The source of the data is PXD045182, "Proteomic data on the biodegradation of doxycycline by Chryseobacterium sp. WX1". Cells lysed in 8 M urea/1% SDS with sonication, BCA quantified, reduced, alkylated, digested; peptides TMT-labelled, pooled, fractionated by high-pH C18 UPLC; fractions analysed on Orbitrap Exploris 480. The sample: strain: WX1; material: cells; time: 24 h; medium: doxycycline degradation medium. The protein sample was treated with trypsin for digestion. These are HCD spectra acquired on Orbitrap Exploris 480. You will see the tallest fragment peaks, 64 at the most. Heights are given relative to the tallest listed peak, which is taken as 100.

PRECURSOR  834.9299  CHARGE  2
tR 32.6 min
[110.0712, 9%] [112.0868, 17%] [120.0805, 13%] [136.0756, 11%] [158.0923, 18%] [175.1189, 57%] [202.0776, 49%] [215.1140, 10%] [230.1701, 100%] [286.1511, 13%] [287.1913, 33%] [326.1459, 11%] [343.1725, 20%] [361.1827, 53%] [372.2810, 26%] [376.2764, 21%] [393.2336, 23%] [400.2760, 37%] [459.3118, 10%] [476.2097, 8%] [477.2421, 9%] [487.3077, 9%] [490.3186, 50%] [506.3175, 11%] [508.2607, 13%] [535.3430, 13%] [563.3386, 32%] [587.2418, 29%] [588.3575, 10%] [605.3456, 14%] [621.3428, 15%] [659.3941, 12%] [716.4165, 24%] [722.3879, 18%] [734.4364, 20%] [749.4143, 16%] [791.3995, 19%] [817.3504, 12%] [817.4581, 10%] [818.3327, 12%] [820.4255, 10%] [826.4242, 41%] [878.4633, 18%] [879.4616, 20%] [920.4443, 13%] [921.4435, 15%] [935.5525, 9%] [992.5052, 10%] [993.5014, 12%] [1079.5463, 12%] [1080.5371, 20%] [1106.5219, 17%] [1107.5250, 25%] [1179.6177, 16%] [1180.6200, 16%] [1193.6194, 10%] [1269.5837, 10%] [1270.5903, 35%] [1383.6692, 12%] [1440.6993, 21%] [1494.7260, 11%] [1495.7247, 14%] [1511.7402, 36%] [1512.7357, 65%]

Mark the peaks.
y1 175.1189; y5 477.2421; y8 791.3995; y9 920.4443; y10 1106.5219; y11 1269.5837; b1 287.1913; b2 400.2760; b3 563.3386; b4 749.4143; b5 878.4633; b6 992.5052; y1-17 158.0923; y2-17 215.1140; y3-17 286.1511; a2 372.2810; a3 535.3430; parent-17(2+) 826.4242; imm R-17 112.0868; imm Y 136.0756; intact tag 230.1701; y9+i 921.4435

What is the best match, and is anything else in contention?
[TMT6plex]-GLYWENSLSSAGR
Estimated probability: 0.99